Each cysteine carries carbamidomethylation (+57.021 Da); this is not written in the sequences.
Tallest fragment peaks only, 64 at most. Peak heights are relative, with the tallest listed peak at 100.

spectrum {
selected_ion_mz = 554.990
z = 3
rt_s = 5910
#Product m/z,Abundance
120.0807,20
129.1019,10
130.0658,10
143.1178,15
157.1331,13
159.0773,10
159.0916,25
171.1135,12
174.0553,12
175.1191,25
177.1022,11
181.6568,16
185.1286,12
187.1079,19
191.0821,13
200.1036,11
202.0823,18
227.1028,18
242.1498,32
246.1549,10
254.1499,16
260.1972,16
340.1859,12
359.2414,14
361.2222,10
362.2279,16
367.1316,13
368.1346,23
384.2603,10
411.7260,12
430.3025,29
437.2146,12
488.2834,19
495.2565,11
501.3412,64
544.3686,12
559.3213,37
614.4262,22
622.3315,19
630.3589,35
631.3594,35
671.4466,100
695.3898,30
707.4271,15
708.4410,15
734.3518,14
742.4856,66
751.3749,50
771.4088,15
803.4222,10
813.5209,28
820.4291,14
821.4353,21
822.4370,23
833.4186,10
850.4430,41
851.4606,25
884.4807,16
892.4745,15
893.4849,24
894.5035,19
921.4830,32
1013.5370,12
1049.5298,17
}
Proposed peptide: SNIGHLEVAAGIAGLIK 99%
Modified residues: none
Theoretical neutral mass: 1661.9465 Da
Matched intensity: 45%
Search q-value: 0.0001
Protein match: Phenolphthiocerol/phthiocerol polyketide synthase subunit E (ppsE, P9WQE1)
Position in protein: 357-373
Organism: Mycobacterium tuberculosis
Measured neutral mass: 1661.948 Da
Annotation: y(1)-H2O 129.1019 | AAG internal 200.1036 | b(2) 202.0823 | VAA internal 242.1498 | y(2) 260.1972 | y(4) 430.3025 | GHLE internal 437.2146 | y(5) 501.3412 | y(6) 614.4262 | b(6) 622.3315 | y(7) 671.4466 | b(7)-NH3 734.3518 | y(8) 742.4856 | b(7) 751.3749 | y(9) 813.5209 | b(8)-NH3 833.4186 | b(8) 850.4430 | a(9) 893.4849 | b(9) 921.4830 | b(11) 1049.5298

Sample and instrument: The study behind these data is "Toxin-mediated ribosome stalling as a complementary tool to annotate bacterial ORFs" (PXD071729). Biological source: Mycobacterium tuberculosis H37Rv. The protease here was trypsin. Spectra were acquired on Orbitrap Eclipse.